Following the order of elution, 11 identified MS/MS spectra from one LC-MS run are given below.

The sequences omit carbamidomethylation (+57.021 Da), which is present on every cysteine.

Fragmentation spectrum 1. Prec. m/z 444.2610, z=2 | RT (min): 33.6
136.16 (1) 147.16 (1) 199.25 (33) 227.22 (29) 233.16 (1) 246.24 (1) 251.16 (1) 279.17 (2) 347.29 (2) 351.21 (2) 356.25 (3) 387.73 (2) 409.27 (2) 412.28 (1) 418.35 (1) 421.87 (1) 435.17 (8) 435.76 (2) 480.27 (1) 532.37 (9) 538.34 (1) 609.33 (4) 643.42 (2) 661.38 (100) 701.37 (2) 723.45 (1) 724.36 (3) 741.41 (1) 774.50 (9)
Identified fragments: y1 147.16 | y2 246.24 | y3 347.29 | y5 532.37 | y6 661.38 | y7 774.50 | y7^2+ 387.73 | b2 227.22 | b3 356.25 | b7 741.41 | b7-NH3 724.36 | a2 199.25 | precursor-H2O^2+ 435.17
Proposed sequence: LLENATVK [confident, 99%]
Source protein: Malonyl-CoA:ACP transacylase (MAT) domain-containing protein (AB1Y20_014142, A0AB34IFB6)

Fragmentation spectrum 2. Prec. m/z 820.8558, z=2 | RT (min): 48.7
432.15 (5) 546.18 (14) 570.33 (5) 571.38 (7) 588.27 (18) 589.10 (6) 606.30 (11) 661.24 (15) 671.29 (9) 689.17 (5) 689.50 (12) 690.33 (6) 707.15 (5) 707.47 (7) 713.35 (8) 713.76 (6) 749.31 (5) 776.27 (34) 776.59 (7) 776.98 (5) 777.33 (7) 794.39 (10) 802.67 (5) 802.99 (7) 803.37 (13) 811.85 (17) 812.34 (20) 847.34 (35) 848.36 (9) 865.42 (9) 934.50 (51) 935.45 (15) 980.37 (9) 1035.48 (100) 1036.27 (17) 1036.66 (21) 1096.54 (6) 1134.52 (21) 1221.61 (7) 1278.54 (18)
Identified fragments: y3 432.15 | y4 546.18 | y5 661.24 | y6 776.27 | y7 847.34 | y8 934.50 | y9 1035.48 | y10 1134.52 | y11 1221.61 | y12 1278.54 | y13^2+ 713.35 | y14^2+ 749.31 | b7 606.30 | b8 707.47 | b9 794.39 | b10 865.42 | b11 980.37 | b7-H2O 588.27 | precursor-H2O^2+ 811.85 | b7-H2O isotope 589.10 | y7 isotope 848.36 | y8 isotope 935.45
Proposed sequence: GSAFGSVTSADDNQER [confident, 99%]
Source protein: Uncharacterized protein (AB1Y20_001442, A0AB34K8E6)

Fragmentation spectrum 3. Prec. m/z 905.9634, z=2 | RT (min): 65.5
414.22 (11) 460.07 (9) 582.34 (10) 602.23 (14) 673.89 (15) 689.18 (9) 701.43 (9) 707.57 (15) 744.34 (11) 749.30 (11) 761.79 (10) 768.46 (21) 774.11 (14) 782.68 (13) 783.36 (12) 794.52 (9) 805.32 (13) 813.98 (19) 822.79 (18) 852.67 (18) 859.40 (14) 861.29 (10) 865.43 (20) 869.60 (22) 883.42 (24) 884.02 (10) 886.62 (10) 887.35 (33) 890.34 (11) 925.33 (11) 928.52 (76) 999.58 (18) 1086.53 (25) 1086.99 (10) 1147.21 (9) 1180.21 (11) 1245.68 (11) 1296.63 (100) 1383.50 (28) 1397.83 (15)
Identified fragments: y4 414.22 | y8 744.34 | y10 928.52 | y11 999.58 | y12 1086.53 | y14 1296.63 | y15 1383.50 | y18^2+ 813.98 | b10 883.42 | b16 1397.83 | y6-H2O 582.34 | b8-H2O 707.57 | b9-H2O 794.52 | b10-H2O 865.43
Proposed sequence: LAVGSSPLSAPSGSGEPAAR [fairly confident, 90%]
Source protein: C2 NT-type domain-containing protein (AB1Y20_000130, A0AB34K8I7)

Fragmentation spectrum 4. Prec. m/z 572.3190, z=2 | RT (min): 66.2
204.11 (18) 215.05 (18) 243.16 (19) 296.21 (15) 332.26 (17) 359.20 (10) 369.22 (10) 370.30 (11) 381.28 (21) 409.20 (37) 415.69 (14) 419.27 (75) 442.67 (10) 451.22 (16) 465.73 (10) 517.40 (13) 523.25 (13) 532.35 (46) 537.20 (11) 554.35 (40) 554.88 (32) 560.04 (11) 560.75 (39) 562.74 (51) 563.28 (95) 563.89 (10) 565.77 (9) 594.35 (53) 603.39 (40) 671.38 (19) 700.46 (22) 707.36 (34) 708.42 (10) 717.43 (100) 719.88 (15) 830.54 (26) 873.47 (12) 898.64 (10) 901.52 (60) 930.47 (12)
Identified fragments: y2 204.11 | y3 332.26 | y4 419.27 | y5 532.35 | y6 603.39 | y7 717.43 | y7^2+ 359.20 | y8 830.54 | y8^2+ 415.69 | y9 901.52 | y9^2+ 451.22 | b2 243.16 | b3-H2O 296.21 | b4-H2O 409.20 | b5-H2O 523.25 | b6-H2O 594.35 | a2 215.05 | precursor-H2O^2+ 563.28
Proposed sequence: EIALNALSQGK [confident, 99%]
Source protein: Calponin-homology (CH) domain-containing protein (AB1Y20_010814, A0AB34ISG1)

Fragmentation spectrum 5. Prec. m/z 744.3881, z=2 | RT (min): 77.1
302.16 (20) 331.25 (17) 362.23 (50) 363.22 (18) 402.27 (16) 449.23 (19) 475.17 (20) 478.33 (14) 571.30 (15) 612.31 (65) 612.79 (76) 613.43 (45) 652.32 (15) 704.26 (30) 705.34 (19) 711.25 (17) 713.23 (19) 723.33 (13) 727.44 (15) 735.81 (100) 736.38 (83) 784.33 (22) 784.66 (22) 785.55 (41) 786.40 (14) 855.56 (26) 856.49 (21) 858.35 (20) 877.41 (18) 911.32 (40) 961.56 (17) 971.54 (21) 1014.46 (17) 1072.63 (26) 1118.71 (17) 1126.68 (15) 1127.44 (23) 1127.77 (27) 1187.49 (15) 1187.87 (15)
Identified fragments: y3 362.23 | y4 475.17 | y8 855.56 | b3 302.16 | b7 704.26 | b11 1126.68 | y5-NH3 571.30 | precursor-H2O^2+ 735.81
Proposed sequence: MAVDTDAPVLITNK [fairly confident, 90%]
Source protein: DRTGG domain-containing protein (AB1Y20_011979, A0AB34IN73)

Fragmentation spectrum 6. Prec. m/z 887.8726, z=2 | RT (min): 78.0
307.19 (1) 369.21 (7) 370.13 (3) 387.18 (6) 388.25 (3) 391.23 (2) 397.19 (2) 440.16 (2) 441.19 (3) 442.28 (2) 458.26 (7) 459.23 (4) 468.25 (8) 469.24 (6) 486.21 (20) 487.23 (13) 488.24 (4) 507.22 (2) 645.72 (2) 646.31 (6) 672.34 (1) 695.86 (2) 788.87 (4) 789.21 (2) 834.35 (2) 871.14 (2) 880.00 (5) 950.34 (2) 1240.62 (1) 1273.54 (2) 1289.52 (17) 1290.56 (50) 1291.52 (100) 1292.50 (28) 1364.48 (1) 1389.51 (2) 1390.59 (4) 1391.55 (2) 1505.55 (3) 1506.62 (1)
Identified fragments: y2 307.19 | y4 507.22 | y10 1289.52 | b4 387.18 | b5 486.21 | b4-H2O 369.21 | b5-H2O 468.25 | a5 458.26
Proposed sequence: SLADVPDEDYYEACK [fairly confident, 90%]
Source protein: DUF6815 domain-containing protein (AB1Y20_002247, A0AB34J8L2)

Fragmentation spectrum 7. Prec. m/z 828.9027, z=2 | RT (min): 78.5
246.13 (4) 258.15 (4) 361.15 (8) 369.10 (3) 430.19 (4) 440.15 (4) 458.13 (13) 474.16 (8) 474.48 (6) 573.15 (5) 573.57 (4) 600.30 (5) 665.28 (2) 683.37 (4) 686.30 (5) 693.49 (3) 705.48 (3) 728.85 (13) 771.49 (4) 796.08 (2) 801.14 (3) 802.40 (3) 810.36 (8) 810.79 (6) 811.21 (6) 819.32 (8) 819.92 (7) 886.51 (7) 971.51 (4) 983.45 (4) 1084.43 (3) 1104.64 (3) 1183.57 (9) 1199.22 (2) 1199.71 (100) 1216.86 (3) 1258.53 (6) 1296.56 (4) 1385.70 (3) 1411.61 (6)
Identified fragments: y2 246.13 | y3 361.15 | y4 474.16 | y5 573.15 | y6 686.30 | y8 886.51 | y11 1199.71 | y11^2+ 600.30 | y13 1385.70 | y13^2+ 693.49 | y14^2+ 728.85 | b5 458.13 | b8 771.49 | b10 971.51 | b11 1084.43 | b12 1183.57 | b13 1296.56 | b14 1411.61 | b5-H2O 440.15 | a5 430.19 | precursor-H2O^2+ 819.92
Proposed sequence: AEAGEPSEAELVIDAR [confident, 99%]
Source protein: 26S proteasome regulatory subunit RPN2 C-terminal domain-containing protein (AB1Y20_019480, A0AB34JV60)

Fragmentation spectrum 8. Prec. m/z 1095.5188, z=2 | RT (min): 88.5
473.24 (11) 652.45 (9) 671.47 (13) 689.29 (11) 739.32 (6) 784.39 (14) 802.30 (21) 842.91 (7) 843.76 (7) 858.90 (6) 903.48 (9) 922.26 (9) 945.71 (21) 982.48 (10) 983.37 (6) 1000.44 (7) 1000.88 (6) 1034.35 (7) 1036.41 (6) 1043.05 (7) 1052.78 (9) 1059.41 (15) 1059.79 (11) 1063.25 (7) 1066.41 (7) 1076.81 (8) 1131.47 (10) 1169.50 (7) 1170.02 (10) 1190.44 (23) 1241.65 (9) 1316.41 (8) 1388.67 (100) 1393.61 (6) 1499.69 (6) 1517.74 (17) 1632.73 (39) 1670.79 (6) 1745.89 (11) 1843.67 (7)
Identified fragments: y11 1059.41 | y12 1190.44 | y14 1388.67 | y15 1517.74 | y16 1632.73 | y17 1745.89 | b7 802.30 | b9 1000.44 | b10 1131.47 | y7-NH3 671.47 | y15-H2O 1499.69 | b7-H2O 784.39 | b9-H2O 982.48 | b12-H2O 1241.65 | b9-H2O isotope 983.37
Proposed sequence: TVLMIDEPTMGADQGNGEALK [fairly confident, 90%]
Source protein: RNA helicase (AB1Y20_014677, A0AB34IDK0)

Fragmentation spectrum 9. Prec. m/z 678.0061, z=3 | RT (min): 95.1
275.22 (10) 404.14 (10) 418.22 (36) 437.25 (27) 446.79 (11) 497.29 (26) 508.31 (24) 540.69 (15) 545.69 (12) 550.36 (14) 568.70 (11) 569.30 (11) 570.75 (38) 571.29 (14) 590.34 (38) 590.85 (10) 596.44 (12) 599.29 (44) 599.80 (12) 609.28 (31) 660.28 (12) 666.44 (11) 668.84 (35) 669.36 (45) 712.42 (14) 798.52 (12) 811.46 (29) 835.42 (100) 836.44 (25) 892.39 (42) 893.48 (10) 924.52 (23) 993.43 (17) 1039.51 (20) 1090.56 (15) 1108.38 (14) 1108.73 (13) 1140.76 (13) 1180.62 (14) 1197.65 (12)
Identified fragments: y3 437.25 | y4 508.31 | y5 609.28 | y7 835.42 | y7^2+ 418.22 | y8 892.39 | y8^2+ 446.79 | y9 993.43 | y9^2+ 497.29 | y10 1108.38 | b6 712.42 | b7 811.46 | b8 924.52 | b9 1039.51 | b10^2+ 570.75 | b11 1197.65 | b11^2+ 599.29 | b15^2+ 798.52 | b11-NH3 1180.62 | b11-H2O^2+ 590.34 | y7 isotope 836.44 | y8 isotope 893.48
Proposed sequence: LLHSFNVLDTGPETAFDR [confident, 99%]
Source protein: histidine kinase (AB1Y20_010543, A0AB34JSY6)

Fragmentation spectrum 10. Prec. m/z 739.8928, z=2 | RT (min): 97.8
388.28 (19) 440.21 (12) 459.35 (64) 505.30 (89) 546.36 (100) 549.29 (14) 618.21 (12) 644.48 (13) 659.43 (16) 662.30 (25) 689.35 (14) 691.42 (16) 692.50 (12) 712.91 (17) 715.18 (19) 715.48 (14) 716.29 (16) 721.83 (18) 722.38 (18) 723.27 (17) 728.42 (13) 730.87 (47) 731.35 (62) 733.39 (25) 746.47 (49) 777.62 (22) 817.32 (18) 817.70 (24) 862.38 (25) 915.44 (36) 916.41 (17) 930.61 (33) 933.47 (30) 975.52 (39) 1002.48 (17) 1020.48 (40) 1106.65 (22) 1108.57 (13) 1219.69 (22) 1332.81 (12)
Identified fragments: y3 388.28 | y4 459.35 | y5 546.36 | y6 659.43 | y7 746.47 | y9 930.61 | b5 549.29 | b6 662.30 | b7 733.39 | b9 933.47 | b10 1020.48 | b12 1219.69 | b13 1332.81 | y7-H2O 728.42 | b6-H2O 644.48 | b9-H2O 915.44 | b10-H2O 1002.48 | precursor-H2O^2+ 731.35 | b9-H2O isotope 916.41
Proposed sequence: GFQTDLASISAQIK [confident, 99%]
Source protein: Vacuolar protein sorting-associated protein 52 homolog (AB1Y20_001650, A0AB34K8X3)

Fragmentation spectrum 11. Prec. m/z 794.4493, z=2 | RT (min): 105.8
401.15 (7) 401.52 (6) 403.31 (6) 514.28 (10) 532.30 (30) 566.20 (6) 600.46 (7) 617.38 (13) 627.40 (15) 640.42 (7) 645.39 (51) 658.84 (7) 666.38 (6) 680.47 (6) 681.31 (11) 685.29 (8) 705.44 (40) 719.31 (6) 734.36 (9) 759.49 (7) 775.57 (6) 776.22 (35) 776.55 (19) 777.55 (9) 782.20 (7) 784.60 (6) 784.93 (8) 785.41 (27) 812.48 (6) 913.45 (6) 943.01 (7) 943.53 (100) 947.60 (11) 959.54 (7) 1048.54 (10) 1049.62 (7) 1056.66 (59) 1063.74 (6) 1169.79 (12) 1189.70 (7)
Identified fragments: y9 943.53 | y10 1056.66 | y11 1169.79 | y12^2+ 658.84 | b5 532.30 | b6 645.39 | b4-H2O 401.15 | b6-H2O 627.40 | a6 617.38 | b5-H2O or y5-NH3 514.28 | precursor-H2O^2+ 785.41
Proposed sequence: GITFILPTDVVVADK [fairly confident, 90%]
Source protein: Phosphoglycerate kinase (AB1Y20_022475, A0AB34JJ34)

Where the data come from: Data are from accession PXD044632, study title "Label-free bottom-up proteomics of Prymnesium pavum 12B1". Species sampled: Prymnesium parvum. Digested with trypsin. Fragment spectra were generated by CID and measured on Orbitrap Fusion. Fragment m/z values are accurate only to about 0.5.